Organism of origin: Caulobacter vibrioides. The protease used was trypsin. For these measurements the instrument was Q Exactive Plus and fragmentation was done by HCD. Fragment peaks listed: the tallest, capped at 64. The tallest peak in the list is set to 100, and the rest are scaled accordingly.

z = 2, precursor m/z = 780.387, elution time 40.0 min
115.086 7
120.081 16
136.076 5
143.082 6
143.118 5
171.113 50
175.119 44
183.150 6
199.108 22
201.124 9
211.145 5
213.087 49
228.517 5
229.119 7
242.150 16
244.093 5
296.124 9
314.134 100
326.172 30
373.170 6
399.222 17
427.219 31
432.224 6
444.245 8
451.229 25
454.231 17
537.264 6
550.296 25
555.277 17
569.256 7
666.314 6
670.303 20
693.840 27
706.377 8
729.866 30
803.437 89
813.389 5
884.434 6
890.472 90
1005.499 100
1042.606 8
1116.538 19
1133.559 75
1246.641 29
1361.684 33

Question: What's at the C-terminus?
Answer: Arginine (R).

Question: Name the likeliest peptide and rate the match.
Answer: TPDLQDSPGVVFER
Est. probability: 99%

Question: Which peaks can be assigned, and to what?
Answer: {"F immonium": 120.081, "a2": 171.113, "y1": 175.119, "b2": 199.108, "internal-DL-CO": 201.124, "internal-PD": 213.087, "internal-DL": 229.119, "internal-LQ": 242.150, "internal-QD": 244.093, "b3-H2O": 296.124, "b3": 314.134, "internal-PDL": 326.172, "a4": 399.222, "b4": 427.219, "y3": 451.229, "internal-PDLQ": 454.231, "b5-H2O": 537.264, "y4": 550.296, "b5": 555.277, "internal-PDLQD": 569.256, "b6": 670.303, "y13 2+": 729.866, "y7": 803.437, "y8": 890.472, "y9": 1005.499, "y10-NH3": 1116.538, "y10": 1133.559, "y11": 1246.641}

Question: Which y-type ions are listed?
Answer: y1, y3, y4, y7, y8, y9, y10, y11 and y13.

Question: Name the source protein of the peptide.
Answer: Soluble lytic murein transglycosylase SdpA (sdpA, A0A0H3C7P1), residues 258 to 271.

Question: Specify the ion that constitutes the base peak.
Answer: The ion observed at m/z 314.134 is b3. It represents the first 3 residues (TPD), charge 1+.